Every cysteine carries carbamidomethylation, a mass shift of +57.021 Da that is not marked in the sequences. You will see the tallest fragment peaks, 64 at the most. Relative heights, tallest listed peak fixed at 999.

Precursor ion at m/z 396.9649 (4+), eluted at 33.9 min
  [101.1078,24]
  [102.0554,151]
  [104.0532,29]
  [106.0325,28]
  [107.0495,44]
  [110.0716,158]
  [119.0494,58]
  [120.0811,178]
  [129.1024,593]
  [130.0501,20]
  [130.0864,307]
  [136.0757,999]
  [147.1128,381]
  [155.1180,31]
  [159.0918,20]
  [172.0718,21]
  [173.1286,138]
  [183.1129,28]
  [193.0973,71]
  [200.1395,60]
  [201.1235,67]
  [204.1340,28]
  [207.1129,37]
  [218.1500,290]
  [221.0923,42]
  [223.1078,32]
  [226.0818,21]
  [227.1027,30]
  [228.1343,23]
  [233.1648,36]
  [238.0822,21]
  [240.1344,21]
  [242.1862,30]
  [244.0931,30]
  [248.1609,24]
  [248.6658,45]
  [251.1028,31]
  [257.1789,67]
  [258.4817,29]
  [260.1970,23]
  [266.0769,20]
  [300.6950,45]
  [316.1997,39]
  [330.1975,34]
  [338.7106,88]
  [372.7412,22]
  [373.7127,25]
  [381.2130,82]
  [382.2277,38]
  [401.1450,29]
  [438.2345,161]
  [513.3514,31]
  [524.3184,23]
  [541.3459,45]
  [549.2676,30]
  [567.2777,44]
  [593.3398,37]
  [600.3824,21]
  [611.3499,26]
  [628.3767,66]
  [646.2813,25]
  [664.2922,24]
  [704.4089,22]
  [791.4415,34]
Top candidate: KKGNIYSLNEGYAK (0.99)
PTMs: none | Calculated mass: 1583.8308 Da | Explained intensity: 69% | Backbone bonds with an ion: 9 of 13 | Neutral mass: 1583.830 Da
Fragment assignments: immonium Y at 136.0757, b2²⁺ at 129.1024, y1 at 147.1128, y1-NH3 at 130.0864, y2 at 218.1500, y4 at 438.2345, immonium E at 102.0554, y3 at 381.2130, internal-GY-CO at 193.0973, y2-NH3 at 201.1235, y2-H2O at 200.1395, b5 at 541.3459, y5 at 567.2777, internal-GY at 221.0923, b7 at 791.4415, internal-YS-CO at 223.1078, internal-YS at 251.1028, a5 at 513.3514, internal-NE at 244.0931, y5-H2O at 549.2676, y6-NH3 at 664.2922, a1 at 101.1078, internal-NI at 228.1343, b5-NH3 at 524.3184, b6 at 704.4089, internal-GN at 172.0718, internal-NE-H2O at 226.0818

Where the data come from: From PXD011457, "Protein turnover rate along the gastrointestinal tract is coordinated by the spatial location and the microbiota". Sample species: Mus musculus. The peptides result from digestion with trypsin. Note that fragmentation was by HCD.